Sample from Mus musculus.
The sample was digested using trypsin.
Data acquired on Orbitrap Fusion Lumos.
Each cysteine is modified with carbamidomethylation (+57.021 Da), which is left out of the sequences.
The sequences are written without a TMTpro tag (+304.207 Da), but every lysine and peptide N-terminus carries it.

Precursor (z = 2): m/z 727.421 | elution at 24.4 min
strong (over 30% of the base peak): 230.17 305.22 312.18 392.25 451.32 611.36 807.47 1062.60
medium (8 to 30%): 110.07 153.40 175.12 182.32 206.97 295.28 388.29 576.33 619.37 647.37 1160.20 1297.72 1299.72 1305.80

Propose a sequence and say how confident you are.
SPSAPVCK
How sure: 0.98

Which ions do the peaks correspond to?
305.22 is cleaved tag | 392.25 is b1 | 451.32 is y1 | 576.33 is b3 | 611.36 is y2 | 619.37 is a4 | 647.37 is b4 | 807.47 is y4 | 1062.60 is y7

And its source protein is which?
Protein FAM117B (Fam117b, Q3U3E2), residues 188 to 195.